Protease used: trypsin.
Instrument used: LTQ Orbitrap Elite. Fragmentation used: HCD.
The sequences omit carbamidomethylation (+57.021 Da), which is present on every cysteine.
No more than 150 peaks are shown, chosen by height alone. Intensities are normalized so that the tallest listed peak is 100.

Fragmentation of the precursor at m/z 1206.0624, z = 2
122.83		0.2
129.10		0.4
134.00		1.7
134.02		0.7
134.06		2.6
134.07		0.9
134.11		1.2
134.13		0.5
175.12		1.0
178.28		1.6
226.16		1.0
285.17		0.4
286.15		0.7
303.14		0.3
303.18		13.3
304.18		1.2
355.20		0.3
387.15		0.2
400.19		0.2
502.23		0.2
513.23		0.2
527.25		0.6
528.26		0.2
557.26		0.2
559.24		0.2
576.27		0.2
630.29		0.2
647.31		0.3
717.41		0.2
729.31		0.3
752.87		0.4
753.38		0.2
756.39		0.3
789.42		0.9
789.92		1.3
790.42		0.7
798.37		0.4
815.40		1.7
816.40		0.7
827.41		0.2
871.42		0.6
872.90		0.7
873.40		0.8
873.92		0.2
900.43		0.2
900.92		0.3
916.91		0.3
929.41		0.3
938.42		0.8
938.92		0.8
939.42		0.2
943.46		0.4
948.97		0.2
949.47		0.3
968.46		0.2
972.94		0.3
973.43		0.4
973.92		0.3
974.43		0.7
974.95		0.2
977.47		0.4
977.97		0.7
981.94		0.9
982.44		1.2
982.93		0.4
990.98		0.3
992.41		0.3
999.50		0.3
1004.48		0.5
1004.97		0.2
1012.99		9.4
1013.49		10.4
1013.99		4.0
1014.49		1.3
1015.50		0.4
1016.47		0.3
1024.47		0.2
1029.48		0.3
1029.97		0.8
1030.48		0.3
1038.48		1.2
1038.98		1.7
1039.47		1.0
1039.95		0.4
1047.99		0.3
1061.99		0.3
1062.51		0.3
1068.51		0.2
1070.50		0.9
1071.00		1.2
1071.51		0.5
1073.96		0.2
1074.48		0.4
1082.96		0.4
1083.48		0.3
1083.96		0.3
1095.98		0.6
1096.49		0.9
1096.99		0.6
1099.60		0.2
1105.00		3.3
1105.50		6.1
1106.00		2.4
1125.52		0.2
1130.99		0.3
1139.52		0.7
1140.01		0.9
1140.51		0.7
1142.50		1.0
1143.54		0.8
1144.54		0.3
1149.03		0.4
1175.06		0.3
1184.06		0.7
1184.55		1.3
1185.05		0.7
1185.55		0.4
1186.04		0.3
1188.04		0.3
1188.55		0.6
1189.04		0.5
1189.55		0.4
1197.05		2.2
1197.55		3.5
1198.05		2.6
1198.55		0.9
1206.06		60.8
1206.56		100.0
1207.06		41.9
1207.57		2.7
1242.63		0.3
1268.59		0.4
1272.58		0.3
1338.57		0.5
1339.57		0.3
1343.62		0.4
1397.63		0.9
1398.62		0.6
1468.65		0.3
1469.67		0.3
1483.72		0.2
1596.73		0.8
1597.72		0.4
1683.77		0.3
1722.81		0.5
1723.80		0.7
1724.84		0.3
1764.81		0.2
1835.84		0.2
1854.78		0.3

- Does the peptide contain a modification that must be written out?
  None to report.

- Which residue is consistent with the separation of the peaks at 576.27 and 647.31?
  They sit 71.04 apart, and that matches alanine (A) (residue mass 71.04).

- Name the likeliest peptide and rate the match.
  AAEDAGPAQTRAEEAQPAAGTDQR
Certainty: 99%

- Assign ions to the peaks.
  1206.56 parent++ isotope | 1206.06 parent++ | 1207.06 parent++ 2nd isotope | 303.18 y(2)+ | 1013.49 y(20)++ isotope | 1012.99 y(20)++ | 1013.99 y(20)++ 2nd isotope | 1197.55 parent-NH3++ | 1207.57 parent++ 3rd isotope | 1198.05 parent-NH3++ isotope | 1197.05 parent-H2O++ | 815.40 y(8)+ | 1014.49 y(20)++ 3rd isotope | 1071.00 y(21)++ isotope | 304.18 y(2)+ isotope | 175.12 y(1)+ | 1397.63 b(14)+ | 1070.50 y(21)++ | 1198.55 parent-NH3++ 2nd isotope | 1596.73 b(16)+ | 938.92 b(20)-NH3++ isotope | 1143.54 y(11)+ | 938.42 b(20)-NH3++ | 286.15 y(2)-NH3+ | 816.40 y(8)+ isotope | 977.97 y(19)++ isotope | 1398.62 b(14)+ isotope | 1004.48 y(20)-NH3++ | 1071.51 y(21)++ 2nd isotope | 1343.62 y(13)+ | 1597.72 b(16)+ isotope | 798.37 y(8)-NH3+ | 1268.59 b(13)+ | 977.47 y(19)++ | 943.46 y(9)+ | 285.17 y(2)-H2O+ | 1144.54 y(11)+ isotope | 1272.58 y(12)+ | 949.47 y(18)++ isotope | 647.31 y(6)+ | 1061.99 y(21)-NH3++ | 1468.65 b(15)+ | 1068.51 b(11)+ | 1125.52 y(11)-H2O+ | 1835.84 b(19)+ | 513.23 internal PAAGTD | 1004.97 y(20)-NH3++ isotope | 1764.81 b(18)+ | 559.24 y(5)-NH3+ | 873.92 b(18)-H2O++ | 900.43 y(17)++ | 968.46 y(19)-H2O++ | 502.23 y(4)-NH3+ | 400.19 y(3)-H2O+ | 576.27 y(5)+ | 948.97 y(18)++ | 630.29 y(6)-NH3+ | 387.15 b(4)+ | 939.42 b(20)-NH3++ 2nd isotope